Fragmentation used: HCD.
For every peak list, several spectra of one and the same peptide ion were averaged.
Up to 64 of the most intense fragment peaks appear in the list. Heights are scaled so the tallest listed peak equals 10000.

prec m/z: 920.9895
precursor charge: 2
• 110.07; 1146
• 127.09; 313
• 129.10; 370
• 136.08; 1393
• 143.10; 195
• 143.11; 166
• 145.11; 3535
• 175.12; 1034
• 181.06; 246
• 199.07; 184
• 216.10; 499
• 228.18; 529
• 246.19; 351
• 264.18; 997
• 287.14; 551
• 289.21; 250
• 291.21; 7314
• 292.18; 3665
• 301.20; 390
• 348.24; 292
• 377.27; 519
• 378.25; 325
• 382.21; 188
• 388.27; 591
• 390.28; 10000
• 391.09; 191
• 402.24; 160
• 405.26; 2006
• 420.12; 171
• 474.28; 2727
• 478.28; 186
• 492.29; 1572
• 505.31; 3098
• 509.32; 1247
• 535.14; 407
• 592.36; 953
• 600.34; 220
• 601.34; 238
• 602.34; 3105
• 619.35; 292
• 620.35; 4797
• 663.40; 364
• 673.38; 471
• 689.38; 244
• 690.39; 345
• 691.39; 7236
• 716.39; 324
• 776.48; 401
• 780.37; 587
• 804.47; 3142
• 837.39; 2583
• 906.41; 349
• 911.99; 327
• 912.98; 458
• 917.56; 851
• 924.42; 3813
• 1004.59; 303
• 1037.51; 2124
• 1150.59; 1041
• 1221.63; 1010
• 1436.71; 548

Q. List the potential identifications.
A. (itraq4)-FISQALLSGC(cam)DDVK(itraq4) 99%

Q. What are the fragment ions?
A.
tag ion 145.11
internal-SQ 216.10
a1 264.18
internal-SQA 287.14
y1 291.21
b1 292.18
a2 377.27
y2 390.28
internal-C(cam)DD 391.09
b2 405.26
internal-SGC(cam)D 420.12
b3-H2O 474.28
b3 492.29
y3 505.31
a4 592.36
b4-H2O 602.34
b4 620.35
a5 663.40
b5-H2O 673.38
b5 691.39
a6 776.48
y5 780.37
b6 804.47
y6 837.39
y7-H2O 906.41
precursor-H2O++ 911.99
b7 917.56
y7 924.42
b8 1004.59
y8 1037.51
y9 1150.59
y12 1436.71

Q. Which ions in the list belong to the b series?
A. b1, b2, b3, b4, b5, b6, b7 and b8.

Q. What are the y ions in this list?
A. y1, y2, y3, y5, y6, y7, y8, y9 and y12.

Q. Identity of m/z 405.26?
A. m/z 405.26 is identified as b2, representing the first 2 residues (FI), charge 1+.